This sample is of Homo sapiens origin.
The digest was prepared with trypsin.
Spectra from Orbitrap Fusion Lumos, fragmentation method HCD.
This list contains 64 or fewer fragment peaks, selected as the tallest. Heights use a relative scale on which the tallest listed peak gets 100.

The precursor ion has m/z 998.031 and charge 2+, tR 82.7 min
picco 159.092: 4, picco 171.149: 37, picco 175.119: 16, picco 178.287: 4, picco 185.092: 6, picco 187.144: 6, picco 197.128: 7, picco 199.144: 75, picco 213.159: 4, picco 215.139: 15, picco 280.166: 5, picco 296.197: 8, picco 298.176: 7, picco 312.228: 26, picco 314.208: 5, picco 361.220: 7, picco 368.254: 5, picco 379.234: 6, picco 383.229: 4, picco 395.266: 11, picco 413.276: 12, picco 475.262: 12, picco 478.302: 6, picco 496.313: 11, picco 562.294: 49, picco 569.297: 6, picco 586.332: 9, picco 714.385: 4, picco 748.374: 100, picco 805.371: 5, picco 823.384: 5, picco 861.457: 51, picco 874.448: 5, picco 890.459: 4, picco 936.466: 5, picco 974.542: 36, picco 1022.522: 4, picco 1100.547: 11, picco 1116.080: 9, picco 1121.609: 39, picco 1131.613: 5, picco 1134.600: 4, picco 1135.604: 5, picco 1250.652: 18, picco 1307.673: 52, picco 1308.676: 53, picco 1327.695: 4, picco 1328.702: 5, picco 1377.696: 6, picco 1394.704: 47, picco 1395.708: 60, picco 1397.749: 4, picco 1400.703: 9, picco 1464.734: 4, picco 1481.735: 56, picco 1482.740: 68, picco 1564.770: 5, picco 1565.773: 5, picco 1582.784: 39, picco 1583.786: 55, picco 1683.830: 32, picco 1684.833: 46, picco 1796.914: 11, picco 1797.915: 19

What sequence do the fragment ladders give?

In neutral form, the 2+ precursor at m/z 998.031 has a mass of 1994.047 Da.

Series: y; read from: C-terminus; start: water plus a proton (19.018):
y1 175.119: +156.101 = R
y3 361.220: +186.101 = a gap that fits S + V (order open)
y4 475.262: +114.042 = N
y5 562.294: +87.032 = S
y6 748.374: +186.080 = W
y7 861.457: +113.083 = L/I
y8 974.542: +113.085 = L/I
y9 1121.609: +147.067 = F
y10 1250.652: +129.043 = E
y11 1307.673: +57.021 = G
y12 1394.704: +87.031 = S
y13 1481.735: +87.031 = S
y14 1582.784: +101.049 = T
y15 1683.830: +101.046 = T
y16 1796.914: +113.084 = L/I
What remains between the final y ion and the whole peptide (MH+)? 198.14 = possibly V + V

Take a proton (1.007) as the start and read the b series from the N-terminus:
b2 199.144: +198.137 = possibly V + V
b3 312.228: +113.084 = L/I
b4 413.276: +101.048 = T
b(n) 874.448: +461.172 = an unresolved gap
b(n) 1134.600: +260.152 = a gap that fits F + L/I (order open)

That gives (198.137 Da)LTTSSGEFLLWSN(186.101 Da)R; these steps do not settle the rest. L is written for L/I.

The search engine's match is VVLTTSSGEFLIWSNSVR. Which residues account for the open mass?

Gap 198.137 -> VV (198.137)
Gap 186.101 -> SV (186.100)
Peptide mass: 1994.047 Da (calculated).

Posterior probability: 0.99
Labelled peaks:
ion	m/z
immonium W	159.092
a2	171.149
y1	175.119
int(LT-CO)	187.144
int(LT-H2O)	197.128
b2	199.144
int(VL)	213.159
int(LT)	215.139
int(VLT-H2O)	296.197
b3	312.228
int(VLT)	314.208
y3	361.220
b4-H2O	395.266
b4	413.276
y4	475.262
b5-H2O	496.313
y5	562.294
y6	748.374
y7	861.457
b9	874.448
y8	974.542
y9	1121.609
b11	1134.600
b11 isotope	1135.604
y10	1250.652
y11	1307.673
y11 isotope	1308.676
y12	1394.704
y12 isotope	1395.708
y13	1481.735
y13 isotope	1482.740
y14-H2O	1564.770
y14-H2O isotope	1565.773
y14	1582.784
y14 isotope	1583.786
y15	1683.830
y15 isotope	1684.833
y16	1796.914
y16 isotope	1797.915